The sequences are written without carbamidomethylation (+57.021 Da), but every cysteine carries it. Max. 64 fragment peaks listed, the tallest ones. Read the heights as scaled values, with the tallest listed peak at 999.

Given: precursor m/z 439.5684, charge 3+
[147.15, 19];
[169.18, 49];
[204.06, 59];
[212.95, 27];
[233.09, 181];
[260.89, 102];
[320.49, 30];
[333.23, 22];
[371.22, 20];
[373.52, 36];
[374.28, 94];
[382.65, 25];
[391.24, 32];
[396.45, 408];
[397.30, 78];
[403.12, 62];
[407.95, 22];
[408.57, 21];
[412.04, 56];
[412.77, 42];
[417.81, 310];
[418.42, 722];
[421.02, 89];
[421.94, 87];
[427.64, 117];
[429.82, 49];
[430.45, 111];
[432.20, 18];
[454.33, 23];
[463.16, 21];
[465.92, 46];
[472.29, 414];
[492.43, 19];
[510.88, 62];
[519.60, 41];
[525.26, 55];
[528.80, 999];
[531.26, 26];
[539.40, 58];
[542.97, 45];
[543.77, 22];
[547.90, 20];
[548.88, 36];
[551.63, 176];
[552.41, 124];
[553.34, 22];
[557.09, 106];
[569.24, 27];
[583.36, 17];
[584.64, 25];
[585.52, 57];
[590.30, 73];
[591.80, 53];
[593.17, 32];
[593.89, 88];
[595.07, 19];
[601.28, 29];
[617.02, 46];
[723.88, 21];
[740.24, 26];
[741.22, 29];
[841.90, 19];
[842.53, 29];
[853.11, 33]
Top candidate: M(+15.99)IITTTAHVEGK
Estimated probability: 99%
Modifications: oxidation on M1
Calculated mass: 1315.6806 Da
Mass error: +2.1 ppm
From protein: UPF0145 protein C8U37_1214 (C8U37_1214, A0A2T5ICS8)
Neutral mass: 1315.683 Da
Residues whose order the peaks leave open: M1-I2, T6-A7
Annotation:
147.15  y1
204.06  y2
233.09  a2
260.89  b2
333.23  y3
371.22  y7(2+)
374.28  b3
432.20  y4
472.29  y9(2+)
528.80  y10(2+)
557.09  b10(2+)
569.24  y5
741.22  y7
842.53  y8

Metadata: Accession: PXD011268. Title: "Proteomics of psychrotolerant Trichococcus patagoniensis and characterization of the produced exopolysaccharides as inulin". The specimen is from Trichococcus patagoniensis. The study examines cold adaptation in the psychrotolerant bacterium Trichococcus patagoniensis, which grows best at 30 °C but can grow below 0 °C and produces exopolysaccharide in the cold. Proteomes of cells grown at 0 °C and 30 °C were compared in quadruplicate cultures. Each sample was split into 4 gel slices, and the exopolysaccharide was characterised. Sample details: strain: DSM 18806T; material: cells; treatment: growth at 30 °C; extract: French press lysate, in-gel tryptic digest; fraction: gel slice d. Proteins were proteolysed with trypsin. Mass spectrometer: LTQ Orbitrap. Fragmentation method: CID. Fragment masses are of low resolution, good to about 0.5 m/z.